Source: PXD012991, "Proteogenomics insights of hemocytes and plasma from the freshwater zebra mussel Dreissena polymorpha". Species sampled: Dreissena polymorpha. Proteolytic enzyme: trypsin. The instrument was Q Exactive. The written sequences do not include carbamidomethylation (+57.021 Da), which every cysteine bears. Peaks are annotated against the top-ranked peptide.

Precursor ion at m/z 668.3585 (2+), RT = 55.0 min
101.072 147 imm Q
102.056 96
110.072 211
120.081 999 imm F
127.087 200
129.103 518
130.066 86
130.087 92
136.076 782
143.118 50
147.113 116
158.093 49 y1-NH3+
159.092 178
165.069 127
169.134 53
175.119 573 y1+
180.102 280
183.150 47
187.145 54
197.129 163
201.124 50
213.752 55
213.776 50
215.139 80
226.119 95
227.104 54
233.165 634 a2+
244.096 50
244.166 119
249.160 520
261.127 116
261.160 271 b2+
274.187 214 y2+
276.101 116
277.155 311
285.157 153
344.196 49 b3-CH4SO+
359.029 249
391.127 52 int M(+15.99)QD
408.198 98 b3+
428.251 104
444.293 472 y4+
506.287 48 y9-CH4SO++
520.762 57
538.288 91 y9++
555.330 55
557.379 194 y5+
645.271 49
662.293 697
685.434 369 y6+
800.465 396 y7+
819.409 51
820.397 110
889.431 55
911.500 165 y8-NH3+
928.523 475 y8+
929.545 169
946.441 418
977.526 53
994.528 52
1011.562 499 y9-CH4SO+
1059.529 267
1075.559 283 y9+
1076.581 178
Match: FIM(+15.99)QDQIGIVR, 0.99
Modified residues: oxidation on M3; Formula: C59H98N16O17S; Calculated mass: 1334.7017 Da; Mass error: +0.6 ppm; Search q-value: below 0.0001; Measured neutral mass: 1334.702 Da; Stretches of unproven order: F1-I2, G8-I9